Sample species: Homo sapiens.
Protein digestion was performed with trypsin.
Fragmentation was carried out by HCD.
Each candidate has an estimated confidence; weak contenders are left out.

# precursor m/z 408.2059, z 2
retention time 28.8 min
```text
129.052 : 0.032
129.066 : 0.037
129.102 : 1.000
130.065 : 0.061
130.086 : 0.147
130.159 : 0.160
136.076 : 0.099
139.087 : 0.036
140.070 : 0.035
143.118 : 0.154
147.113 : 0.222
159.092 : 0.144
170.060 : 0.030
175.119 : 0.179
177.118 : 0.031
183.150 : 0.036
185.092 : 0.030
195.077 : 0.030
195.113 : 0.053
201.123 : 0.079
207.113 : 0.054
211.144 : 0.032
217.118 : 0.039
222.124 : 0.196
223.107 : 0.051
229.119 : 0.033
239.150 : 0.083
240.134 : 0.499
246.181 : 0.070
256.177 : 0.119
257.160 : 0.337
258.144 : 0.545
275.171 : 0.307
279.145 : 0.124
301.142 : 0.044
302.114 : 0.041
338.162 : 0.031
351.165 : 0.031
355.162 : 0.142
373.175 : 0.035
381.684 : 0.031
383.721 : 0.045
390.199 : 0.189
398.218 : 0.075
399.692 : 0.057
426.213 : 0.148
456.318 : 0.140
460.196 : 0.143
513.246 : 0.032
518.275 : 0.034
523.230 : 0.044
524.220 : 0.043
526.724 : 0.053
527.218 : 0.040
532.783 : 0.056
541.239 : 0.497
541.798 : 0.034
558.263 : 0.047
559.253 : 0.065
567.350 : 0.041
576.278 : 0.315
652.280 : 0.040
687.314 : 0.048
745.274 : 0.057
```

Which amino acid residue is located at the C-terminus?
The residue is lysine (K).

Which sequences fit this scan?
(pyro)-QKWDQK (prob. 0.95)

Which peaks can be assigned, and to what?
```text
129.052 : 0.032 [unassigned]
129.066 : 0.037 [unassigned]
129.102 : 1.000 [y(1)-H2O]
130.065 : 0.061 [unassigned]
130.086 : 0.147 [y(1)-NH3]
130.159 : 0.160 [unassigned]
136.076 : 0.099 [unassigned]
139.087 : 0.036 [unassigned]
140.070 : 0.035 [unassigned]
143.118 : 0.154 [unassigned]
147.113 : 0.222 [y(1)]
159.092 : 0.144 [Imm-W]
170.060 : 0.030 [unassigned]
175.119 : 0.179 [unassigned]
177.118 : 0.031 [unassigned]
183.150 : 0.036 [unassigned]
185.092 : 0.030 [unassigned]
195.077 : 0.030 [unassigned]
195.113 : 0.053 [unassigned]
201.123 : 0.079 [unassigned]
207.113 : 0.054 [unassigned]
211.144 : 0.032 [unassigned]
217.118 : 0.039 [unassigned]
222.124 : 0.196 [b(2)-H2O]
223.107 : 0.051 [b(2)-NH3]
229.119 : 0.033 [unassigned]
239.150 : 0.083 [unassigned]
240.134 : 0.499 [b(2)]
246.181 : 0.070 [unassigned]
256.177 : 0.119 [unassigned]
257.160 : 0.337 [y(2)-H2O]
258.144 : 0.545 [y(2)-NH3]
275.171 : 0.307 [y(2)]
279.145 : 0.124 [unassigned]
301.142 : 0.044 [unassigned]
302.114 : 0.041 [int(WD)]
338.162 : 0.031 [unassigned]
351.165 : 0.031 [unassigned]
355.162 : 0.142 [unassigned]
373.175 : 0.035 [y(3)-NH3]
381.684 : 0.031 [unassigned]
383.721 : 0.045 [unassigned]
390.199 : 0.189 [y(3)]
398.218 : 0.075 [a(3)]
399.692 : 0.057 [precursor-NH3²⁺]
426.213 : 0.148 [b(3)]
456.318 : 0.140 [unassigned]
460.196 : 0.143 [unassigned]
513.246 : 0.032 [a(4)]
518.275 : 0.034 [unassigned]
523.230 : 0.044 [b(4)-H2O]
524.220 : 0.043 [unassigned]
526.724 : 0.053 [unassigned]
527.218 : 0.040 [unassigned]
532.783 : 0.056 [unassigned]
541.239 : 0.497 [b(4)]
541.798 : 0.034 [unassigned]
558.263 : 0.047 [y(4)-H2O]
559.253 : 0.065 [y(4)-NH3]
567.350 : 0.041 [unassigned]
576.278 : 0.315 [y(4)]
652.280 : 0.040 [unassigned]
687.314 : 0.048 [unassigned]
745.274 : 0.057 [unassigned]
```

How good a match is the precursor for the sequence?
We calculate m/z 408.2060, so the error is -0.1 ppm.

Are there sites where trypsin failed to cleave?
Missed cleavages: 1; C-terminal to K2.